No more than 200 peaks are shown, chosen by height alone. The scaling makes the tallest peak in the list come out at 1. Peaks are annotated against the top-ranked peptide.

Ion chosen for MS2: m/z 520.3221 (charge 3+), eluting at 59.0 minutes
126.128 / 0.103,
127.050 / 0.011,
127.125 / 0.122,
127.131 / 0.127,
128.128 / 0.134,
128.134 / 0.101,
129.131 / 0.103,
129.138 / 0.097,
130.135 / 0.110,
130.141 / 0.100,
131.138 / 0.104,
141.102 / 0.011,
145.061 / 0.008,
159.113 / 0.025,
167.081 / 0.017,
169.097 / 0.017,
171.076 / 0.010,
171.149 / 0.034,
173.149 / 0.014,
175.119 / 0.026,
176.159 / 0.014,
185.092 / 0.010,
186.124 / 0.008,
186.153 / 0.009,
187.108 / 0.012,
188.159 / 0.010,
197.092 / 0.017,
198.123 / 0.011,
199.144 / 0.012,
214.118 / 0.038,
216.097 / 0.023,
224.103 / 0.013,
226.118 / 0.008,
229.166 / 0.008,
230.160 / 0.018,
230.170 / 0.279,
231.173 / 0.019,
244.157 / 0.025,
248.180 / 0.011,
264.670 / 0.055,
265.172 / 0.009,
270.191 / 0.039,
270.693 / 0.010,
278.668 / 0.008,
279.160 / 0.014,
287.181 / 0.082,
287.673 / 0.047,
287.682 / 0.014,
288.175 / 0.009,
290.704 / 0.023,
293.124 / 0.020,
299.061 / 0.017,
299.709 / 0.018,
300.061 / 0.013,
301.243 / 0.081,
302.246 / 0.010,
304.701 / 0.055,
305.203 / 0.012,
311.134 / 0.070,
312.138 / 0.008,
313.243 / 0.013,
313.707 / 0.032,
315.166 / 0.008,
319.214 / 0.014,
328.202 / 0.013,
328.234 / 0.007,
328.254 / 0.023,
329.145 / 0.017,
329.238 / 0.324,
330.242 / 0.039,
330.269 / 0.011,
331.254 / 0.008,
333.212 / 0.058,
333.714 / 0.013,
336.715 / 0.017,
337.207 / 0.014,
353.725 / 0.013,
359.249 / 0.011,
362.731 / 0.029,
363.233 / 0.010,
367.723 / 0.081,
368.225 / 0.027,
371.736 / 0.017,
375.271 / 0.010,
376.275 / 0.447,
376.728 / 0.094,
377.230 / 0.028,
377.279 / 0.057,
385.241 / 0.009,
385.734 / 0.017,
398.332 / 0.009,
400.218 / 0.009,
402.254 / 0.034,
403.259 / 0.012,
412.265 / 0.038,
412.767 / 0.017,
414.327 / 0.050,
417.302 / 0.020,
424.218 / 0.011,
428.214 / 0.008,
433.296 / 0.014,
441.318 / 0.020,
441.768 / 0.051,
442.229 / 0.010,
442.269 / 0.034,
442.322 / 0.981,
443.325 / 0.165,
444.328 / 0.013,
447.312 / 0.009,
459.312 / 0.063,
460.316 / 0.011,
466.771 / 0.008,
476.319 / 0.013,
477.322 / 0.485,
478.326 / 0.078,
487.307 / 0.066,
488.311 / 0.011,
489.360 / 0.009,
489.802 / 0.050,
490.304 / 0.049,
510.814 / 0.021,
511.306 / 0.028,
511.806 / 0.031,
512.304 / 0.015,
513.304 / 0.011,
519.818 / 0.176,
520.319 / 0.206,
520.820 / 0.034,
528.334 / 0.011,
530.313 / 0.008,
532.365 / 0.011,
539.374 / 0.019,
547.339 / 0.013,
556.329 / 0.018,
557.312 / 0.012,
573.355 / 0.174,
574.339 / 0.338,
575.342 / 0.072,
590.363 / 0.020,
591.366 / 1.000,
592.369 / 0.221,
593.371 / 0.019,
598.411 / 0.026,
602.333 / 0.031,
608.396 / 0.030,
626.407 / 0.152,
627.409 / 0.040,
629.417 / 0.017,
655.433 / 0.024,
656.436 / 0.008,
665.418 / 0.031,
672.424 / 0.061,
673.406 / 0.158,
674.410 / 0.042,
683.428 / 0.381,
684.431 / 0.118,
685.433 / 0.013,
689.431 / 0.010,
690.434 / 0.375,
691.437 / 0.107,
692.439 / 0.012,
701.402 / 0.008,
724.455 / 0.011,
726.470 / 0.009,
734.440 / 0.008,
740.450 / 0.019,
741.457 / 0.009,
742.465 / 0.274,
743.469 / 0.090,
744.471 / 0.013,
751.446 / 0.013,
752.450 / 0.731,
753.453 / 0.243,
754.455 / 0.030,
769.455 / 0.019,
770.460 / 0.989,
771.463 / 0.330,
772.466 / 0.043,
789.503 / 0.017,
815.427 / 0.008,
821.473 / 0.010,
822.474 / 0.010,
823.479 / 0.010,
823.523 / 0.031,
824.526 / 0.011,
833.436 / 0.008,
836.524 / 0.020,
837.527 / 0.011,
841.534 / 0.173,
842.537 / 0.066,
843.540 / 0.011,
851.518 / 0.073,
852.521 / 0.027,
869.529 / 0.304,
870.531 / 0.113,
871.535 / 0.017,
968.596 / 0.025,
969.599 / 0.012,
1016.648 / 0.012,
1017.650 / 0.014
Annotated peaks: 126.128 = reporter ion, 127.050 = internal SG-18, 127.125 = reporter ion, 127.131 = reporter ion, 128.128 = reporter ion, 128.134 = reporter ion, 129.131 = reporter ion, 129.138 = reporter ion, 130.135 = reporter ion, 130.141 = reporter ion, 131.138 = reporter ion, 145.061 = internal SG, 159.113 = internal SV-28, 167.081 = internal PS-18, 169.097 = internal SV-18, 171.149 = internal VV-28, 185.092 = internal PS, 186.124 = internal VN-28, 187.108 = internal SV, 199.144 = internal VV, 214.118 = internal VN, 216.097 = internal NT, 230.160 = y2-18(2+), 230.170 = intact tag, 231.173 = intact tag+i, 287.181 = y3-18(2+), 287.673 = y3-17(2+), 287.682 = y3-18(2+)+i, 288.175 = y3-17(2+)+i, 301.243 = a1, 302.246 = a1+i, 315.166 = internal VNT, 329.145 = internal PSGS, 329.238 = b1, 330.242 = b1+i, 336.715 = y4-18(2+), 337.207 = y4-17(2+), 359.249 = y1-17, 376.275 = y1, 377.279 = y1+i, 400.218 = internal SVVN, 414.327 = a2, 428.214 = internal PSGSV, 442.322 = b2, 443.325 = b2+i, 444.328 = b2+2i, 459.312 = y2-18, 460.316 = y2-18+i, 477.322 = y2, 478.326 = y2+i, 520.319 = parent(3+), 539.374 = b3, 573.355 = y3-18, 574.339 = y3-17, 575.342 = y3-17+i, 591.366 = y3, 592.369 = y3+i, 593.371 = y3+2i, 598.411 = a4, 608.396 = b4-18, 626.407 = b4, 627.409 = b4+i, 655.433 = a5, 656.436 = a5+i, 665.418 = b5-18, 672.424 = y4-18, 673.406 = y4-17, 674.410 = y4-17+i, 683.428 = b5, 684.431 = b5+i, 685.433 = b5+2i, 690.434 = y4, 691.437 = y4+i, 692.439 = y4+2i, 742.465 = a6, 743.469 = a6+i, 744.471 = a6+2i, 752.450 = b6-18, 753.453 = b6-18+i, 754.455 = b6-18+2i, 770.460 = b6, 771.463 = b6+i, 772.466 = b6+2i, 789.503 = y5, 841.534 = a7, 842.537 = a7+i, 843.540 = a7+2i, 851.518 = b7-18, 852.521 = b7-18+i, 869.529 = b7, 870.531 = b7+i, 871.535 = b7+2i, 968.596 = b8, 969.599 = b8+i
Shortlist:
1. [TMT6plex]-VLPSGSVVNTK[TMT6plex]: 99%
Calculated mass: 1557.9496 Da; Error: -3.3 ppm; Intensity explained: 84%; Bonds covered: 10 of 10; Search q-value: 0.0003

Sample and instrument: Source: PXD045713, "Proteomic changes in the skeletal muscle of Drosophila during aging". Origin (species): Drosophila melanogaster. Proteins were proteolysed with trypsin. Fragmentation: HCD; instrument: Orbitrap Fusion.